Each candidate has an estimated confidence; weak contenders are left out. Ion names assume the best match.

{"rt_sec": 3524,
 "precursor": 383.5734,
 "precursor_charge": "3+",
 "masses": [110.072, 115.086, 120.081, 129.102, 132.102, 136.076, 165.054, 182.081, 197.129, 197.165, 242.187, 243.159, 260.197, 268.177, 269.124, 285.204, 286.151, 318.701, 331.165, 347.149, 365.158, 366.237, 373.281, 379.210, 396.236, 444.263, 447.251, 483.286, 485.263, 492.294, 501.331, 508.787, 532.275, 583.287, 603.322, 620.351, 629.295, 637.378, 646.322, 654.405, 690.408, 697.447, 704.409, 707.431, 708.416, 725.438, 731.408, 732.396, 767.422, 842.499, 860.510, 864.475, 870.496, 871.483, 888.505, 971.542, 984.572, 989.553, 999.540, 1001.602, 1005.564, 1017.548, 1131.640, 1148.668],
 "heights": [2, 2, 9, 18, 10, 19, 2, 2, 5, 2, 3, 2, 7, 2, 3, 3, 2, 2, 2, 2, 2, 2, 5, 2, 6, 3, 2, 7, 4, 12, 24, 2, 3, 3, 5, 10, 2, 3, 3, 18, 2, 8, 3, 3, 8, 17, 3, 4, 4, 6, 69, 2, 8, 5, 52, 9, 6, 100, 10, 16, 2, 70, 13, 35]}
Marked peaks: y(1) at 132.102 | y(2) at 260.197 | y(3) at 373.281 | b(2) 2+ at 129.102 | y(2)-H2O at 242.187 | b(4)-NH3 at 532.275 | b(5)-NH3 at 646.322 | immonium Y at 136.076
Assignment: KKYENILKL 90%
Modifications: none | Calculated monoisotopic mass: 1147.6965 Da | Explained intensity: 10% | Backbone bonds with an ion: 4 of 8 | Taxon: Homo sapiens

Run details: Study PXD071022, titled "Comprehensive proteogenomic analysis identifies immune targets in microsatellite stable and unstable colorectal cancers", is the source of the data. Material from Homo sapiens was analysed. Sample details: material: primary tumor tissue (colon); clinical group: colorectal adenocarcinoma; extract: HLA class I peptides (W6/32 immunoprecipitation). Enzyme: none (no digestion step). Which instrument? Orbitrap Ascend.